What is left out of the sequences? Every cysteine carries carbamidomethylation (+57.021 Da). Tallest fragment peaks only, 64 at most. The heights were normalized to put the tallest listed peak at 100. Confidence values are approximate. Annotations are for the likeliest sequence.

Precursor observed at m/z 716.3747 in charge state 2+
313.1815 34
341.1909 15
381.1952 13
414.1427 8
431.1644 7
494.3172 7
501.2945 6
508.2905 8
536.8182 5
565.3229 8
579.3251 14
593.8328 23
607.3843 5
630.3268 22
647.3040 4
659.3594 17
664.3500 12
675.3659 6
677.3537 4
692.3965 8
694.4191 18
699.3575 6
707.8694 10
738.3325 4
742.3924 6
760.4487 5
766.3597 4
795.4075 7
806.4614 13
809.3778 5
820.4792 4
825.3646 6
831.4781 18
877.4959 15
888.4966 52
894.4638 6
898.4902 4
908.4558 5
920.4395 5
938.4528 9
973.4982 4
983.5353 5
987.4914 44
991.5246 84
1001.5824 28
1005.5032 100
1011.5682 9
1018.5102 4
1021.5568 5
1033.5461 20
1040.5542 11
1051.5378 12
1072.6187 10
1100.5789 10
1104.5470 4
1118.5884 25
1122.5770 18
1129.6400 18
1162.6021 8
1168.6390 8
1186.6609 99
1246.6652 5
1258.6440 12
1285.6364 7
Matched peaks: 607.3843 -> y5 | 694.4191 -> y6 | 831.4781 -> y7 | 888.4966 -> y8 | 1001.5824 -> y9 | 501.2945 -> y9++ | 1072.6187 -> y10 | 536.8182 -> y10++ | 1129.6400 -> y11 | 565.3229 -> y11++ | 1186.6609 -> y12 | 593.8328 -> y12++ | 659.3594 -> y13++ | 738.3325 -> b8 | 825.3646 -> b9 | 938.4528 -> b10 | 1051.5378 -> b11 | 1122.5770 -> b12 | 1285.6364 -> b13 | 1168.6390 -> y12-H2O | 414.1427 -> b5-NH3 | 920.4395 -> b10-H2O | 707.8694 -> p-NH3++
Putative peptide: NMGGALGHSLLAYK [99%]
Monoisotopic mass: 1430.7340 Da | Cleavages seen: 13 of 13 | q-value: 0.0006 | Stretches of unproven order: none

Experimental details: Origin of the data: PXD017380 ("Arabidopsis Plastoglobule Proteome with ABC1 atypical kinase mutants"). This one is from Arabidopsis thaliana. Sample conditions: strain: Col-0; time: 2.5 weeks growth; medium: soil, 16 hour photoperiod. Proteolytic enzyme: trypsin. Instrument | Q Exactive.